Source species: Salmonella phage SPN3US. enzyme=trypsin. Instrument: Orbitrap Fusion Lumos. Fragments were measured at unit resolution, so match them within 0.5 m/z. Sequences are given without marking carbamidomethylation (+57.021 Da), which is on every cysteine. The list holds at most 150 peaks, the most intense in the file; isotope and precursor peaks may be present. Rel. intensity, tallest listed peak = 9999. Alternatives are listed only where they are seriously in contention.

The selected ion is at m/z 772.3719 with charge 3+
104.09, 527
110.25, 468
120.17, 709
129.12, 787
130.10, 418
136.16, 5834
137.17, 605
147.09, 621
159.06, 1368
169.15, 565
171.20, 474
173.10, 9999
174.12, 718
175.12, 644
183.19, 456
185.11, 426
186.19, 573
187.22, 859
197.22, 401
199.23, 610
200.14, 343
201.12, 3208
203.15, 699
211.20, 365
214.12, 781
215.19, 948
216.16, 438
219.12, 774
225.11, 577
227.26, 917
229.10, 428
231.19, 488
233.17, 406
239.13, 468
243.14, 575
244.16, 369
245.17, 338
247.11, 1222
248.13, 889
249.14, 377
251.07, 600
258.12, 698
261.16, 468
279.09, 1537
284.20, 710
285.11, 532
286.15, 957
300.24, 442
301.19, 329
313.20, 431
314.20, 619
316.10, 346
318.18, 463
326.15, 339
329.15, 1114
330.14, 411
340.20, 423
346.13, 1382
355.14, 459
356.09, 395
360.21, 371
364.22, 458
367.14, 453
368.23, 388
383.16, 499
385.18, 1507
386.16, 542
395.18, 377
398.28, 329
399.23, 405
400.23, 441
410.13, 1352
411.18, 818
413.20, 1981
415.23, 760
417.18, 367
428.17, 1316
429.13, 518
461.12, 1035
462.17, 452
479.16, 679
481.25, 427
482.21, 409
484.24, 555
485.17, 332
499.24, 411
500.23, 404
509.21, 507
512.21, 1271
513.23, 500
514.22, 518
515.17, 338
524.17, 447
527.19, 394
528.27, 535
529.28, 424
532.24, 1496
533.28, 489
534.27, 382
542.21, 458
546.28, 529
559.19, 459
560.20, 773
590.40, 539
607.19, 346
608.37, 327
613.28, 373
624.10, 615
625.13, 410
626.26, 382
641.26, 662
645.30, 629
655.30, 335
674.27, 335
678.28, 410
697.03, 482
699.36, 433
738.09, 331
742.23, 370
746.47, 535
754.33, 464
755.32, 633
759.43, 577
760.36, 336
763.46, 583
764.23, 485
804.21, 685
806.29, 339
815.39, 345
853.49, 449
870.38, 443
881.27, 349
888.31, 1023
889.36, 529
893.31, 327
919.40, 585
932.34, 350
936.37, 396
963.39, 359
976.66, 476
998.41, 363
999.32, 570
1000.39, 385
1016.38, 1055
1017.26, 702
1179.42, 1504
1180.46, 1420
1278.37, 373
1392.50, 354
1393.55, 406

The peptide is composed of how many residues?
Residues: 19.

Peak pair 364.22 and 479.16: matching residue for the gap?
They sit 114.94 apart, and that matches aspartate (D) (residue mass 115.03).

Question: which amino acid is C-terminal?
K = lysine.

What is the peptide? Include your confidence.
  SLYDMVDVNVYQENIFHTK, 99%

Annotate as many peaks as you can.
147.09 (y(1)); 248.13 (y(2)); 385.18 (y(3)); 532.24 (y(4)); 645.30 (y(5)); 759.43 (y(6)); 888.31 (y(7)); 1016.38 (y(8)); 1179.42 (y(9)); 201.12 (b(2)); 364.22 (b(3)); 479.16 (b(4)); 367.14 (y(3)-18); 514.22 (y(4)-18); 870.38 (y(7)-18); 346.13 (b(3)-18); 461.12 (b(4)-18); 806.29 (b(7)-18); 173.10 (a(2)); 104.09 (imm(M)); 136.16 (imm(Y)); 386.16 (y(3)+i); 533.28 (y(4)+i); 760.36 (y(6)+i); 889.36 (y(7)+i); 1017.26 (y(8)+i)

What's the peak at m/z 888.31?
The signal at m/z 888.31 corresponds to y(7), namely the last 7 residues (ENIFHTK), charge 1+.

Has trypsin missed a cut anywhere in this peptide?
No missed cleavages.

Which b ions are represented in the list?
b2, b3 and b4.

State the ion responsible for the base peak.
The peak at m/z 173.10 belongs to a(2), i.e. the first 2 residues (SL), charge 1+, minus CO.